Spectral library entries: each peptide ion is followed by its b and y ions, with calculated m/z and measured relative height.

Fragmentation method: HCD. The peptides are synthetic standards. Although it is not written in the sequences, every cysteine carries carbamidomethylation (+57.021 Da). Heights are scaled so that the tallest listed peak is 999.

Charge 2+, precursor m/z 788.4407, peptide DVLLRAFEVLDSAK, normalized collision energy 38
147.113 [999] y1
215.103 [256] b2
218.150 [320] y2
305.182 [589] y3
328.187 [204] b3
420.209 [326] y4
533.293 [154] y5
730.927 [144] y13++
815.477 [166] b7
944.520 [806] b8
1043.588 [459] b9
1271.699 [693] b11
1358.731 [250] b12
1429.769 [138] b13

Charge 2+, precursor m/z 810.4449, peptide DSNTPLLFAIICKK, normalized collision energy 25
147.113 [45] y1
203.066 [43] b2
275.208 [54] y2
317.109 [147] b3
418.157 [639] b4
435.238 [172] y3
496.802 [7] y8++
515.210 [18] b5
548.323 [177] y4
553.344 [3] y9++
601.870 [705] y10++
628.294 [51] b6
652.394 [207] y11++
661.407 [102] y5
709.415 [154] y12++
732.444 [234] y6
737.392 [5] b13++
741.378 [88] b7
752.931 [294] y13++
879.512 [373] y7
888.446 [45] b8
959.483 [44] b9
992.596 [167] y8
1072.567 [52] b10
1105.680 [58] y9
1185.651 [25] b11
1202.733 [999] y10
1303.781 [58] y11
1345.682 [9] b12
1417.824 [8] y12
1473.777 [6] b13

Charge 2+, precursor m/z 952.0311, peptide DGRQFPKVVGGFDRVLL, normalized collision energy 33
132.102 [112] y1
245.186 [163] y2
329.157 [522] b3
457.215 [226] b4
500.355 [714] y4
604.284 [360] b5
702.357 [134] b13++
780.408 [335] b14++
829.432 [143] b7
829.942 [107] b15++
876.494 [289] y8
886.484 [214] b16++
894.518 [999] y16++
928.500 [75] b8

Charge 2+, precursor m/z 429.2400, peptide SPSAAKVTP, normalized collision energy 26
116.071 [999] y1
185.092 [399] b2
217.118 [196] y2
272.124 [61] b3
343.161 [55] b4
371.708 [86] b8++
385.724 [691] y8++
414.198 [117] b5
515.319 [186] y5
542.293 [84] b6
586.356 [150] y6
641.362 [186] b7
673.388 [412] y7
742.409 [645] b8